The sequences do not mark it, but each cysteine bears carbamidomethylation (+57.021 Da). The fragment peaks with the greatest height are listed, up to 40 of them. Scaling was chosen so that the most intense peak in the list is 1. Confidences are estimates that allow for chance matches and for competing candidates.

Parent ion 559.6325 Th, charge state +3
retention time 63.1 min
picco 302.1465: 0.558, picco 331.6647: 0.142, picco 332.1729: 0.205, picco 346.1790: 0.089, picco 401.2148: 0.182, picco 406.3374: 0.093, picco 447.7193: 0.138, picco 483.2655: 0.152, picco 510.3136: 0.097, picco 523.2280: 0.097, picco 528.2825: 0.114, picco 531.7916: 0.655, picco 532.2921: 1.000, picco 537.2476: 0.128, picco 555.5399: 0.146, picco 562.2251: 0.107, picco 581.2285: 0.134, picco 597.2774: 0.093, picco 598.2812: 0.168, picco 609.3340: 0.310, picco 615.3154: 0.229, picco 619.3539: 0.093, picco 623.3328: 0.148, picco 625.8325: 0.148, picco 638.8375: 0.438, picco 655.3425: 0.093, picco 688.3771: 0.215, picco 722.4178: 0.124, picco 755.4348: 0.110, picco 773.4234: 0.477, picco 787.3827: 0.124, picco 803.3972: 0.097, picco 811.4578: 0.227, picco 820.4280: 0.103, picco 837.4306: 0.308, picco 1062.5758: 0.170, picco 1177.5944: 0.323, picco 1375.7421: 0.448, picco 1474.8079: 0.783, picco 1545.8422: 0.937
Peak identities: 623.33 = y5, 837.43 = y7 +DV, 483.27 = y8^2+ +K, 1062.58 = y9 +P, 531.79 = y9^2+, 1177.59 = y10 +D, 638.84 = y11^2+ +V, 1375.74 = y12 +V, 688.38 = y12^2+, 1474.81 = y13 +V, 1545.84 = y14 +A, 773.42 = y14^2+, 401.21 = b4, 615.32 = b6 +VD
Best candidate: MAVVVDPKDVDTFLK
Probability: 99%
Mods: none | Monoisotopic mass: 1675.8855 Da | Matched intensity: 54% | Bond coverage: 9 of 14 | Precursor neutral mass: 1675.876 Da | Order not fixed by the main ion series: D9-V10, D11-K15

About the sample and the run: Cleavage enzyme: trypsin.